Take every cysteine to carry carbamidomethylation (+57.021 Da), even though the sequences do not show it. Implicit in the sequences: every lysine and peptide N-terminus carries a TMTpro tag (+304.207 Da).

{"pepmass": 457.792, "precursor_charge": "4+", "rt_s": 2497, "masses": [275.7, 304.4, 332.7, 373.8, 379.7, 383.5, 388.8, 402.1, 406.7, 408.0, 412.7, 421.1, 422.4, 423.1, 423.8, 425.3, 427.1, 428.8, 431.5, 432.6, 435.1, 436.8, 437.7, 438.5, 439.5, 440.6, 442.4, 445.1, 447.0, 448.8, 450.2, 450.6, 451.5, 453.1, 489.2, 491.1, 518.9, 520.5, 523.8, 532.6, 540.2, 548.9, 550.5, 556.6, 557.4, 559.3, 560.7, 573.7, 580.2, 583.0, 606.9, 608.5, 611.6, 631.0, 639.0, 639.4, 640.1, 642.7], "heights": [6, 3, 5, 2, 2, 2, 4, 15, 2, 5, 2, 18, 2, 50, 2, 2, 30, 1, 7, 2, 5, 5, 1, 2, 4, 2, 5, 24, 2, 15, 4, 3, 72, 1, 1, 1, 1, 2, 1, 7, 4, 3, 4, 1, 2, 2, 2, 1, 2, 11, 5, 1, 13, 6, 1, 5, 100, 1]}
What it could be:
1) KSAPATGGVK [0.98]
Modifications: only the fixed ones
Elemental formula: C63[13C]21H145N15[15N]6O22
Calculated mass: 1827.1400 Da
Explained intensity: 44%
Cleavages seen: 5 of 9
Marked peaks: y1 +K at 451.5, y2 +V at 550.5, b3^2 +KSA at 448.8, b6^2 +PAT at 583.0, b7^2 +G at 611.6, b8^2 +G at 640.1

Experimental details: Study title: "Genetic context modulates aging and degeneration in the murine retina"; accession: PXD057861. Sample source (organism): Mus musculus. Experimental condition: material: retina; mixed conditions: nine mouse strains at 4, 12 and 18 months, both sexes, plus pooled carrier channel. Protein digestion was performed with trypsin. The instrument was Orbitrap Eclipse, and the fragmentation method was CID. The fragment scans are low resolution (about ±0.5 m/z).